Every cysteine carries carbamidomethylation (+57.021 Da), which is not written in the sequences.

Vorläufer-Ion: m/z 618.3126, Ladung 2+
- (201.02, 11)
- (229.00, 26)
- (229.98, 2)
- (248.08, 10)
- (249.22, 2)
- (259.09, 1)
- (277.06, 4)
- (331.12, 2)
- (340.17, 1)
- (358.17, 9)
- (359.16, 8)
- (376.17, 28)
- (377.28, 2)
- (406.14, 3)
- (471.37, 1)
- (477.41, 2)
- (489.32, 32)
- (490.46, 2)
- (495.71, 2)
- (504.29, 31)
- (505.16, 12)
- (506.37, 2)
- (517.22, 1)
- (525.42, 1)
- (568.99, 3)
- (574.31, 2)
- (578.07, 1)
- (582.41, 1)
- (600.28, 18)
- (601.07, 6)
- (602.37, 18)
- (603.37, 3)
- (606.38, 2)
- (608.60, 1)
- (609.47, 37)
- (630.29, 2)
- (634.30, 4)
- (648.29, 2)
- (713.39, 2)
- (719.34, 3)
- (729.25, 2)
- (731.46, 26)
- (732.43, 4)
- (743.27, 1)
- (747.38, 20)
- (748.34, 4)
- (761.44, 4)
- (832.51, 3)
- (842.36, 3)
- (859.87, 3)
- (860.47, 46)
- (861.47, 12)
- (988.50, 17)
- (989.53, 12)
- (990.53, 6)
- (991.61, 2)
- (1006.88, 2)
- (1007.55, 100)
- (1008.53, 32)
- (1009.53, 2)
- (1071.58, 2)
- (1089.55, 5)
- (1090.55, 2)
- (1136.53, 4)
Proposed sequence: LDM(+15.99)ETLEQLK (high, 99%)
Modified residues: oxidation on M3; Precursor error: -0.7 ppm; Explained intensity: 61%; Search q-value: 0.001; Organism: Mus musculus
Identified fragments:
m/z 201.02: a2
m/z 229.00: b2
m/z 358.17: b3-H2O
m/z 376.17: b3
m/z 377.28: b3 isotope
m/z 504.29: y8 2+
m/z 609.47: parent-H2O 2+
m/z 719.34: b6
m/z 731.46: y6
m/z 732.43: y6 isotope
m/z 860.47: y7
m/z 861.47: y7 isotope
m/z 1007.55: y8
m/z 1008.53: y8 isotope
m/z 1089.55: b9
m/z 1090.55: b9 isotope

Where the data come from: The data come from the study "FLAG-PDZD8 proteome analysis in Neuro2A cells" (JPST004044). Derived from Mus musculus. Conditions of this sample: strain: Neuro2A; material: cells; extract: FLAG immunoprecipitate. The proteins had been digested by trypsin. Note that the instrument was LTQ Orbitrap. Fragment m/z values are accurate only to about 0.5.